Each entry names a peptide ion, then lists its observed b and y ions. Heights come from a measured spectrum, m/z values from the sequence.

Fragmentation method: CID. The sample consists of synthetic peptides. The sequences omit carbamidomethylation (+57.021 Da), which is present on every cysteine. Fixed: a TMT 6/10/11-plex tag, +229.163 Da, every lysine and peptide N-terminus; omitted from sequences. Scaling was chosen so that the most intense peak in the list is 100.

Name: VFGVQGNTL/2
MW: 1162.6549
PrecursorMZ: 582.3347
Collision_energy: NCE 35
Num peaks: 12
233.150 27 y2
329.239 36 b1
404.214 18 y4
476.307 18 b2
532.273 100 y5
533.328 27 b3
632.397 100 b4
688.362 9 y7
760.456 73 b5
817.477 9 b6
835.431 27 y8
931.520 64 b7

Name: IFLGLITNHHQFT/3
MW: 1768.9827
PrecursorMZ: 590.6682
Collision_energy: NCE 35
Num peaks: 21
267.134 11 y2
395.193 4 y3
442.704 13 y7++
490.323 11 b2
499.246 13 y8++
532.251 7 y4
555.788 2 y9++
584.299 2 y10++
603.407 4 b3
619.877 9 b9++
660.428 38 b4
669.310 7 y5
688.406 49 b10++
752.435 100 b11++
773.512 60 b5
783.353 9 y6
825.970 11 b12++
884.401 27 y7
886.596 13 b6
997.485 4 y8
1238.746 2 b9

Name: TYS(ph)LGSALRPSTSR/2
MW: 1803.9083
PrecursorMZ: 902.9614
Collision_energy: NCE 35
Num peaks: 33
262.151 1 y2
331.218 17 b1
363.199 5 y3
444.257 5 y8++
450.231 4 y4
487.773 10 y9++
494.281 35 b2
516.283 8 y10++
547.283 100 y5
572.825 9 y11++
629.823 12 b9++
656.324 11 y12++
661.280 7 b3
678.350 4 b10++
703.385 32 y6
721.866 11 b11++
737.856 10 y13++
772.390 19 b12++
774.364 20 b4
816.469 58 y7
887.506 18 y8
918.417 7 b6
974.538 13 y9
989.454 11 b7
1031.559 23 y10
1102.538 18 b8
1144.643 38 y11
1258.639 49 b9
1311.642 12 y12
1442.724 2 b11
1474.705 7 y13
1543.772 2 b12
1630.804 9 b13